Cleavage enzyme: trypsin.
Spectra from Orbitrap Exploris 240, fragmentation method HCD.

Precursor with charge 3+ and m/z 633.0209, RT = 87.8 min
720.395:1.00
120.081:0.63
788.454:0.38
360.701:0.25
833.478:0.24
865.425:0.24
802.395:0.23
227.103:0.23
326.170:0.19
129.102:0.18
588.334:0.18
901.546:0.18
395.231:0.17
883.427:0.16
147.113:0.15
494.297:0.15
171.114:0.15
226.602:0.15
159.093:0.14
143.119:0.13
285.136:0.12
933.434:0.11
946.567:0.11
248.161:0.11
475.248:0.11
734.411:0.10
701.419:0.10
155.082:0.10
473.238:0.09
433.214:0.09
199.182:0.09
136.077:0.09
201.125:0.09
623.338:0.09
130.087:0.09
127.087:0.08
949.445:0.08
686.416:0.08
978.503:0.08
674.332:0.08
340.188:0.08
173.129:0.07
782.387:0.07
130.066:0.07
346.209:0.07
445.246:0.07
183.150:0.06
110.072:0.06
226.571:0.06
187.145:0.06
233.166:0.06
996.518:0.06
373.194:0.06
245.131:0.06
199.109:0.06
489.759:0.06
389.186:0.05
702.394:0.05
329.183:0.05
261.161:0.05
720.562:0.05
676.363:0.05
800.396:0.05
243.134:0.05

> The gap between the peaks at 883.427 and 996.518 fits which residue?
Observed difference: 113.091. Matching residue: leucine or isoleucine (L/I). Residue mass: 113.084.

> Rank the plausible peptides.
FHPDTIATILSLLEQAK (very strong, 99%)

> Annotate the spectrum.
y1 (147.11), y3 (346.21), y4 (475.25), y5 (588.33), y6 (701.42), y7 (788.45), y8 (901.55), b2 (285.14), b7 (782.39), b8 (883.43), b9 (996.52), y1-H2O (129.10), y1-NH3 (130.09), y2-NH3 (201.13), y3-NH3 (329.18), b8-H2O (865.43), b8-H2O++ (433.21), b9-H2O (978.50), b9-H2O++ (489.76), immonium H (110.07), immonium F (120.08)
Likely also present: WAM(ox)LGVAGM(ox)LLPEVFTK, charge 3, m/z 632.33; its peaks: y2 (248.16), y3 (395.23), y4 (494.30), y5 (623.34), b6 (674.33), y6 (720.40), b8 (802.40), y7 (833.48), y8 (946.57)